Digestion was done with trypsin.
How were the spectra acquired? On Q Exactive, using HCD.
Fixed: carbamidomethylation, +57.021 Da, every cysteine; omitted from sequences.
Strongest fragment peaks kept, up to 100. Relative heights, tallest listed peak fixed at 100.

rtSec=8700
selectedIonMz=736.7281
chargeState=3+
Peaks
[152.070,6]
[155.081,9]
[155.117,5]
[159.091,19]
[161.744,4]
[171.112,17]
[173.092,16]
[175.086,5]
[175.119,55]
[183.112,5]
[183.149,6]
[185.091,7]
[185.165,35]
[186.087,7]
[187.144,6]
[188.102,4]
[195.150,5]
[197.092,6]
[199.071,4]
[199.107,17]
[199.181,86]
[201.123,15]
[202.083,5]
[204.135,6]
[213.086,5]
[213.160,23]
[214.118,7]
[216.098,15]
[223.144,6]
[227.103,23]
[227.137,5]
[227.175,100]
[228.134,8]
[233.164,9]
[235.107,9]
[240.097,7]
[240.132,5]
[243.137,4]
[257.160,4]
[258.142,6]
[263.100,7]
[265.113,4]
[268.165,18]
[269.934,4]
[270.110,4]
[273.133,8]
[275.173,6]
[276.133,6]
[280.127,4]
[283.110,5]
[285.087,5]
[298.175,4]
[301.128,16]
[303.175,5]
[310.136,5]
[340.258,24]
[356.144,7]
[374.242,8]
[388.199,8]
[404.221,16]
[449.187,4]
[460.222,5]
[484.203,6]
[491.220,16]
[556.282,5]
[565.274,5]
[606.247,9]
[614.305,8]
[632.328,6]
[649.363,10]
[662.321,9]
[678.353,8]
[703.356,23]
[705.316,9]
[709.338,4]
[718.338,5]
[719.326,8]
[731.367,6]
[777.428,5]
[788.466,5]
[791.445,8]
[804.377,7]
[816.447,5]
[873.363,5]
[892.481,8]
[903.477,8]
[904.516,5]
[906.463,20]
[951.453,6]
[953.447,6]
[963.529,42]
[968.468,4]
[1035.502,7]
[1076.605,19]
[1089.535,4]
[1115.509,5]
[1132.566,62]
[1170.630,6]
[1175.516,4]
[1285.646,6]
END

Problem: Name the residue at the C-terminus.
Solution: K = lysine.

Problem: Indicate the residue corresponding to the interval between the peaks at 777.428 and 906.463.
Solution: Here the gap is 129.035, a match for glutamate (E) with its residue mass of 129.043.

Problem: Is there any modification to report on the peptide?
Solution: Negative.

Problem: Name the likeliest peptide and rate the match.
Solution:
  ATLLEVHQALPEEQFQNLK, probability 99%

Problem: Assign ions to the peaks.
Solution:
- 374.242: y3+
- 649.363: y5+
- 777.428: y6+
- 906.463: y7+
- 1035.502: y8+
- 1132.566: y9+
- 173.092: b2+
- 892.481: b8+
- 963.529: b9+
- 1076.605: b10+
- 243.137: y4-NH3++
- 632.328: y5-NH3+
- 155.081: b2-H2O+
- 268.165: b3-H2O+
- 356.144: internal PEE
- 484.203: internal PEEQ

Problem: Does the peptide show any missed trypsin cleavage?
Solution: None.

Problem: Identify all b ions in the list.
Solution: b2, b8, b9 and b10.

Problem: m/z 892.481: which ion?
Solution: The peak at m/z 892.481 belongs to b8+, i.e. the first 8 residues (ATLLEVHQ), charge 1+.